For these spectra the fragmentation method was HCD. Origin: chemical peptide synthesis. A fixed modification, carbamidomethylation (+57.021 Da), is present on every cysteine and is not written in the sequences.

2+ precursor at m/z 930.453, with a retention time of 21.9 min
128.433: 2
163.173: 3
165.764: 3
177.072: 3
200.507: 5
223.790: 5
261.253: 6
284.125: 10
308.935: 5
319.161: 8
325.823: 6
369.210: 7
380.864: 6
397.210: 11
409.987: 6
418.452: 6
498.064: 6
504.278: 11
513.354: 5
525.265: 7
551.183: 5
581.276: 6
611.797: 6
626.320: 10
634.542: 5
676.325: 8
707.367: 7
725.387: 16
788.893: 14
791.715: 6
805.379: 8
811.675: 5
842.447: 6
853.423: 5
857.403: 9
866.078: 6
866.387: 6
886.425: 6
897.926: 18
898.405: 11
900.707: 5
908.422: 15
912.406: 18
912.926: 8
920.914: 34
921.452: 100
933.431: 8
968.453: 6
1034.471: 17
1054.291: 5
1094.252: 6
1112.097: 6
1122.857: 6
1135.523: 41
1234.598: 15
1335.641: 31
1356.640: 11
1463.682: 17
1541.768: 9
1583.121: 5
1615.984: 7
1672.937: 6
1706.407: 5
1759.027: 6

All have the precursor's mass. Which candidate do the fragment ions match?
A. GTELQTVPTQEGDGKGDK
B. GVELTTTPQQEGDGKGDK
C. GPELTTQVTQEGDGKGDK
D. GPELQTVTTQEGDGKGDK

Candidate D, GPELQTVTTQEGDGKGDK. Count the b and y ions that match: 9 for A, 8 for B, 14 for C and 20 for D.

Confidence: 99%
Assigned peaks:
319.161  y3
504.278  y5
676.325  y7
805.379  y8
933.431  y9
1034.471  y10
1135.523  y11
1234.598  y12
1335.641  y13
1463.682  y14
788.893  y15(2+)
853.423  y16(2+)
284.125  b3
397.210  b4
525.265  b5
626.320  b6
725.387  b7
1356.640  b13
1541.768  b15
857.403  b17(2+)
707.367  b7-H2O
921.452  prec-H2O(2+)